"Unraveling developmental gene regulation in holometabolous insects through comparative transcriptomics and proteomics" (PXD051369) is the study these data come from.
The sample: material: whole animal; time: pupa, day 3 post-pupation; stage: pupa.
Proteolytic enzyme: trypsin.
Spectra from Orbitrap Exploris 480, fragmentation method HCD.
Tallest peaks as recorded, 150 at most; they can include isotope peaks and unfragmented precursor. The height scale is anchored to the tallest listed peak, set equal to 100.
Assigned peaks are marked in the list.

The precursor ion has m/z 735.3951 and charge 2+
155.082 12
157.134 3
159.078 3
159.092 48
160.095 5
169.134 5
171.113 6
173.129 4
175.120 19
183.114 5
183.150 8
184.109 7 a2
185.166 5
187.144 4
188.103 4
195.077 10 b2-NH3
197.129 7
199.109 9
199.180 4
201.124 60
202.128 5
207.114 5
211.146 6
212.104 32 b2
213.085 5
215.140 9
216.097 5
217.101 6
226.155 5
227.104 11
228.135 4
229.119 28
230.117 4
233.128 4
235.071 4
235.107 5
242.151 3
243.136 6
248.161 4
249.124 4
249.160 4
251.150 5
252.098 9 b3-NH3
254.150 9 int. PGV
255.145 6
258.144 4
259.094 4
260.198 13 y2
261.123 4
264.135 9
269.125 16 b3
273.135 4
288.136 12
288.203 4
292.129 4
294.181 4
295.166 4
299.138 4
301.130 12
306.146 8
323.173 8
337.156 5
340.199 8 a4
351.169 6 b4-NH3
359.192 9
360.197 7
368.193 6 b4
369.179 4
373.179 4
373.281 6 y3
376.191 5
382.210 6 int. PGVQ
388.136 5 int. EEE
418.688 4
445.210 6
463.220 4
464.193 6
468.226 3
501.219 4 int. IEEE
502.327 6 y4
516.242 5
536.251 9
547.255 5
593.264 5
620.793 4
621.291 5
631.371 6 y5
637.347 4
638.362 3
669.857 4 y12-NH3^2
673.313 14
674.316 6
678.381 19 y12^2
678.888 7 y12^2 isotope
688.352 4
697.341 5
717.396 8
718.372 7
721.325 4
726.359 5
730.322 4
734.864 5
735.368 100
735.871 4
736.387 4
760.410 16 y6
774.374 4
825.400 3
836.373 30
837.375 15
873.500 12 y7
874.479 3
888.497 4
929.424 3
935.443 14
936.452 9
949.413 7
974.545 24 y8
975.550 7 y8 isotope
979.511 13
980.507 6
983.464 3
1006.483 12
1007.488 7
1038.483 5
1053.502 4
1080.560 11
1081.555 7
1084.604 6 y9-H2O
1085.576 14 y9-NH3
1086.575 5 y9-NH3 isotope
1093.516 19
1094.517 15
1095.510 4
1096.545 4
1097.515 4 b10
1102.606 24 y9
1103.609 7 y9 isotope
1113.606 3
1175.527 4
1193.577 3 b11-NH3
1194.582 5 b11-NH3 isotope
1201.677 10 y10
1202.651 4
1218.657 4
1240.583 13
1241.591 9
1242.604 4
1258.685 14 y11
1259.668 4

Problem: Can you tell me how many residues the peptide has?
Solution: A total of 13 residues.

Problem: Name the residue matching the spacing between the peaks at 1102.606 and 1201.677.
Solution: Taking the difference yields 99.071, in agreement with valine (V), residue mass 99.068.

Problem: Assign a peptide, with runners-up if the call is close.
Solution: NPGVQTIEEELLK 0.99

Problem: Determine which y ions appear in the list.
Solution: y2, y3, y4, y5, y6, y7, y8, y9, y10, y11 and y12.

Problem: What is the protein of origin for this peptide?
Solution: Pseudouridylate synthase 1 homolog (A0A8R2HMK4), residues 125 to 137 (other genes whose proteins hold it: 3).